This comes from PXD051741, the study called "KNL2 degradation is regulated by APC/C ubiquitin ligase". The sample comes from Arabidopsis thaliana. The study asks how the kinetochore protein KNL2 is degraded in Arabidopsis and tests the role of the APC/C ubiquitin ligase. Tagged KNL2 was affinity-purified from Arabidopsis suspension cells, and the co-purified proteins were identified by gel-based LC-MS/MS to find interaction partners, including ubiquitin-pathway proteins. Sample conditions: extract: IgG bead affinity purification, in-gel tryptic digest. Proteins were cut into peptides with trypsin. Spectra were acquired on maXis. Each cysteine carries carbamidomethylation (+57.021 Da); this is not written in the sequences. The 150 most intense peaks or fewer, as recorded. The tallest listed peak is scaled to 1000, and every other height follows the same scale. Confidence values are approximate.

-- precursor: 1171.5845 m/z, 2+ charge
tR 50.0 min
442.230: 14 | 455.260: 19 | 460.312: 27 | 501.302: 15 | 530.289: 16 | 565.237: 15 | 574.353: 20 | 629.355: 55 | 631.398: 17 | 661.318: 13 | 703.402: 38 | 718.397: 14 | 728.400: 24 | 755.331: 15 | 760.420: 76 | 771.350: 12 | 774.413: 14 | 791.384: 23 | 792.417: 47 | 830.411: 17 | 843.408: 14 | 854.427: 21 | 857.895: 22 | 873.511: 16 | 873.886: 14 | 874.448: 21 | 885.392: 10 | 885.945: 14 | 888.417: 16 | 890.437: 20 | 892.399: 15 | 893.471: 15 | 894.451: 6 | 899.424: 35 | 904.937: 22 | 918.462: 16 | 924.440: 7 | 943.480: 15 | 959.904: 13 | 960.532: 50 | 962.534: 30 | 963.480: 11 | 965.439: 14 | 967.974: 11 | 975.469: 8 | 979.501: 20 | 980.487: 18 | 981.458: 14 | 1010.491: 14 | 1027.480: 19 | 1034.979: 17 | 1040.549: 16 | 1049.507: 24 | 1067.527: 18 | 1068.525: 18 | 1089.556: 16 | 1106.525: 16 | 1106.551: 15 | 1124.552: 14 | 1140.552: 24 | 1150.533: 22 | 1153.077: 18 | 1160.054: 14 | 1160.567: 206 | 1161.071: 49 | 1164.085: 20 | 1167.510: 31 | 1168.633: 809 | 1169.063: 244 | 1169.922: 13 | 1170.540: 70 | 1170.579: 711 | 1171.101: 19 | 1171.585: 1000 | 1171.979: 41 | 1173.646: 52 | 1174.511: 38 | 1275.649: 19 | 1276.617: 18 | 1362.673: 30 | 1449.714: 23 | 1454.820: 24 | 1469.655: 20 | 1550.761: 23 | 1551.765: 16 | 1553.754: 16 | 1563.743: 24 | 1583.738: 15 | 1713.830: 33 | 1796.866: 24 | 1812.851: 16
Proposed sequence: IISSEVYTSSGEESLGENSLLK
Reliability: almost certain, 99%
Could also be: n/a
Chemical formula: C100H164N24O40
Precursor mass error: +0.3 ppm
Cleavages seen: 13 of 21
Measured neutral mass: 2341.154 Da
Order taken from the database: I1-E5, S19-K22
What each peak is: p++ 1171.585, y7 760.420, b6 629.355, y9 960.532, b7 792.417, y6 703.402, y16 1713.830, y13 1362.673, y4 460.312, b10-H2O 1049.507, y14 1449.714, y15 1550.761, y5 574.353, b14 1469.655, y12 1275.649, b10 1067.527, b10 isotope 1068.525, b9 980.487, y15 isotope 1551.765, b5 530.289, b11-H2O 1106.525, y8 873.511, y17 1812.851, b8 893.471, b11 1124.552, b7-H2O 774.413